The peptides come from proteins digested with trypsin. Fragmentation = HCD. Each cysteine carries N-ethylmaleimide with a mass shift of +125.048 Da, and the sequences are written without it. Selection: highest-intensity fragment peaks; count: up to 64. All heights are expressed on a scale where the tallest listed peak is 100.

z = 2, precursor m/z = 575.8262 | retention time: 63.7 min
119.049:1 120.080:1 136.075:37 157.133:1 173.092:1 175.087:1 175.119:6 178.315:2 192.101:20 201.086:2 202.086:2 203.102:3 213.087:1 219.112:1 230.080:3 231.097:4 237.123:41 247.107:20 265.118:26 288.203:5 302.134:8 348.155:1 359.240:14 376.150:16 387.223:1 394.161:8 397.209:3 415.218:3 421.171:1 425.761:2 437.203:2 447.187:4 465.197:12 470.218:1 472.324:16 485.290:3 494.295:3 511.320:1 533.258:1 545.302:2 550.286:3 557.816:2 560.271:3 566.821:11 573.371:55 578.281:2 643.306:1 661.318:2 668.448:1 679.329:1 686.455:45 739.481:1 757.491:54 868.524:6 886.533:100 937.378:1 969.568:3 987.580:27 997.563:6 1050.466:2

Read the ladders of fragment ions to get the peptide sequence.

With m/z 575.8262 and charge 2+, the precursor has a neutral mass of 1149.638 Da.

In the y series, reading runs from the C-terminus and begins at water plus a proton (19.018):
y1 175.119: +156.101 = R
y2 288.203: +113.084 = L/I
y3 359.240: +71.037 = A
y4 472.324: +113.084 = L/I
y5 573.371: +101.047 = T
y6 686.455: +113.084 = L/I
y7 757.491: +71.036 = A
y8 886.533: +129.042 = E
y9 987.580: +101.047 = T
Gap from the last y ion to MH+: 163.07 = Y

The b series goes from the N-terminus, and its starting value is a proton (1.007):
b2 265.118: +264.111 = maybe T + Y; order not shown
b3 394.161: +129.043 = E
b4 465.197: +71.036 = A
b5 578.281: +113.084 = L/I
b6 679.329: +101.048 = T

matched_peptide = YTEALTLALR; calculated_mass = 1149.639 Da. These steps cannot tell L from I.

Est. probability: 0.99
Annotated peaks: 886.53: y8 | 573.37: y5 | 757.49: y7 | 686.46: y6 | 237.12: a2 | 136.08: imm. Y | 987.58: y9 | 265.12: b2 | 247.11: b2-H2O | 472.32: y4 | 376.15: b3-H2O | 359.24: y3 | 465.20: b4 | 566.82: p-H2O 2+ | 302.13: internal TEA | 394.16: b3 | 868.52: y8-H2O | 175.12: y1 | 288.20: y2 | 231.10: internal TE | 447.19: b4-H2O | 560.27: b5-H2O | 969.57: y9-H2O | 415.22: internal TEAL | 550.29: a5 | 494.30: y9 2+ | 203.10: internal TE-CO | 485.29: y9-H2O 2+ | 661.32: b6-H2O | 578.28: b5 | 201.09: internal EA | 437.20: a4 | 213.09: internal TE-H2O | 679.33: b6 | 739.48: y7-H2O | 668.45: y6-H2O | 173.09: internal EA-CO